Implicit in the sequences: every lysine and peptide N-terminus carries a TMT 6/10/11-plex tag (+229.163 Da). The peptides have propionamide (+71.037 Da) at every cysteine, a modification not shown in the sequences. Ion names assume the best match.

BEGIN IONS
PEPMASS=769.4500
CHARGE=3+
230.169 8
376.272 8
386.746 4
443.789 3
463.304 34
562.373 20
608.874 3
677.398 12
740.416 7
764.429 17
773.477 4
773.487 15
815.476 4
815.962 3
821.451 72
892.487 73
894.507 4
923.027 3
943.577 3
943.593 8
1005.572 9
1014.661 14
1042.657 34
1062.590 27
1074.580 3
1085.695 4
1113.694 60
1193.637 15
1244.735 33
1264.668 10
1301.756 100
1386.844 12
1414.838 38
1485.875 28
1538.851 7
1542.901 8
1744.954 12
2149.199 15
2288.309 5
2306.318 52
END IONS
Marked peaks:
y1: 376.272
y2: 463.304
y3: 562.373
y4: 677.398
y5: 764.429
y6: 821.451
y7: 892.487
y8: 1005.572
y9: 1062.590
y10: 1193.637
y11: 1264.668
b3: 773.487
b4²⁺: 443.789
b5: 943.593
b6: 1042.657
b7: 1113.694
b8: 1244.735
b9: 1301.756
b10: 1414.838
b11: 1485.875
b12: 1542.901
b14: 1744.954
a6: 1014.661
a7: 1085.695
a10: 1386.844
precursor: 2306.318
intact tag: 230.169
Interpretation: KADIGVAMGIAGSDVSK
Confidence in the match: near certain, 99%
Runners-up: nothing close
PTMs: only the fixed ones; Monoisotopic mass: 2305.3284 Da; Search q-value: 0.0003; Protein: Sodium/potassium-transporting ATPase subunit alpha-3 (Atp1a3, Q6PIC6); Protein positions: 717-733; Precursor neutral mass: 2305.328 Da; Residues the ladder does not order: K1-D3

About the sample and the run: The sample was obtained from Mus musculus. Enzyme: trypsin. The measurements were made on LTQ Orbitrap Velos. Fragment peaks have been charge-reduced to 1+ wherever their charge could be determined.